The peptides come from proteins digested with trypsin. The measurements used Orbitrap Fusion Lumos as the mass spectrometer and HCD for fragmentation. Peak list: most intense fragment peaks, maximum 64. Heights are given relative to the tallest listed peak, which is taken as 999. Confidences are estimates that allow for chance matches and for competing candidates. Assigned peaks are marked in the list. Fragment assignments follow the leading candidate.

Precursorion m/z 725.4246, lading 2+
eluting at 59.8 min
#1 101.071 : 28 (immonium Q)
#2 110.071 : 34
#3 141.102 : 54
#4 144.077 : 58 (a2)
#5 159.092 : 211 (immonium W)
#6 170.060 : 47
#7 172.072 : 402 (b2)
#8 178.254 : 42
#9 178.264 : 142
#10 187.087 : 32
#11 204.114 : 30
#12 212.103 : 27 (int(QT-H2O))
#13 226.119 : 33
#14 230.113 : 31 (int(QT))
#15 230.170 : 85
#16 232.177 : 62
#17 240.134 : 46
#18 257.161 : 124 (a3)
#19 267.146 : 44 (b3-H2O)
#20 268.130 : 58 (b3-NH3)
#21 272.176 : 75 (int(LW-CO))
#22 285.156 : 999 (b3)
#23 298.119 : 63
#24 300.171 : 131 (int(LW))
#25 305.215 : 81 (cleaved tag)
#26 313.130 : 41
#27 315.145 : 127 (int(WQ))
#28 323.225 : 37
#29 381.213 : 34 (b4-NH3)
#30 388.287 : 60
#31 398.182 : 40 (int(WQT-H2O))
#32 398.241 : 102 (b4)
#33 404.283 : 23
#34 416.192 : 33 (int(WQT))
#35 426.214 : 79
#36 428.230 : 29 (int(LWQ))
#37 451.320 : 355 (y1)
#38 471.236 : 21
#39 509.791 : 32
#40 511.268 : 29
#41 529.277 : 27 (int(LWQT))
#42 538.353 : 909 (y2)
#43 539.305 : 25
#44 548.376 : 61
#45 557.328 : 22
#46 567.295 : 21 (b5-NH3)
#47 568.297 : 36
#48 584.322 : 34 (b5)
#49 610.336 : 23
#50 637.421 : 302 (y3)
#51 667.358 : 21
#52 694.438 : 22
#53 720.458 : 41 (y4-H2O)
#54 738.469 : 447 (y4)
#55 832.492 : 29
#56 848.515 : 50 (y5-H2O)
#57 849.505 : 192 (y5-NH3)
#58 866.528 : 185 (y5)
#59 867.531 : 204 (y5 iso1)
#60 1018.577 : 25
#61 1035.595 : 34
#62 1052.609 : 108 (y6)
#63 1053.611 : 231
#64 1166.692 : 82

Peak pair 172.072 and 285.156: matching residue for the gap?
The spacing of 113.084 matches leucine or isoleucine (L/I), whose residue mass is 113.084.

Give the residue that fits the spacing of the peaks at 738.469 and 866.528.
Between the peaks lies a gap of 128.059, matching glutamine (Q), for which the residue mass is 128.059.

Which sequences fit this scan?
NGILWQTVSK(tmtpro)
Certainty: 0.99
Also possible: n/a